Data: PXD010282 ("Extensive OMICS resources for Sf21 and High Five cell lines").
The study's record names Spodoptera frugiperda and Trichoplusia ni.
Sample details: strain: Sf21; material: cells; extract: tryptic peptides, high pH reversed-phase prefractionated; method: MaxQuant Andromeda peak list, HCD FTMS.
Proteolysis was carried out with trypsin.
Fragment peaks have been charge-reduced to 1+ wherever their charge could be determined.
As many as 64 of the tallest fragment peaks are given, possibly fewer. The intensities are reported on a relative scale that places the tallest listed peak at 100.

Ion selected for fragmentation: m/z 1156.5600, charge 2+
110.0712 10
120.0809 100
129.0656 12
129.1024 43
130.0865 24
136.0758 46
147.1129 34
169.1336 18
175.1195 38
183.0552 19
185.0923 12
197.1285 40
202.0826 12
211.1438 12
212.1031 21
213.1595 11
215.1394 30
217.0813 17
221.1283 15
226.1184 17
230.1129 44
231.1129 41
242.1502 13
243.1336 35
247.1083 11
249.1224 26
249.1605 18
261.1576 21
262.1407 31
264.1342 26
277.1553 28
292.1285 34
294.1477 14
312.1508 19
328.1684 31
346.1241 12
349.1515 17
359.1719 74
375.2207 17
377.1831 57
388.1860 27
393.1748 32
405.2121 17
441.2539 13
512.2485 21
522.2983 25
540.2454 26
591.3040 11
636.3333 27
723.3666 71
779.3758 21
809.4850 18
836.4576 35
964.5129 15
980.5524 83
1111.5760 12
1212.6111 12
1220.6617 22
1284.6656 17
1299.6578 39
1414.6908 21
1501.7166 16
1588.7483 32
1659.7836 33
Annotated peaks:
120.0809 imm F
129.1024 y1-H2O
130.0865 y1-NH3
136.0758 imm Y
147.1129 y1
202.0826 internal-SN
212.1031 internal-TQ-H2O
221.1283 a2
230.1129 internal-TQ
231.1129 b2-H2O
242.1502 internal-QL
249.1224 b2
249.1605 internal-YL-CO
261.1576 internal-FL
262.1407 y2
264.1342 internal-QY-CO
277.1553 internal-YL
292.1285 internal-QY
349.1515 internal-SNF
359.1719 b3-H2O
375.2207 y3
377.1831 b3
393.1748 internal-TQY
405.2121 internal-QYL
512.2485 a4
522.2983 y4
540.2454 b4
636.3333 y5
723.3666 y6
836.4576 y7
964.5129 y8
1111.5760 y9
1212.6111 y10
1299.6578 y11
1414.6908 y12
1501.7166 y13
1588.7483 y14
1659.7836 y15
Likeliest peptide: FTQYLASSN(deam)STFQLSNFLDK
Confidence in the match: high, 99%
Modifications: deamidation on N9
Formula: C105H154N24O35
Precursor error: +2.0 ppm
Explained intensity: 67%
Backbone bonds with an ion: 18 of 19
Measured neutral mass: 2311.105 Da
Order not shown by the fragments: F1-T2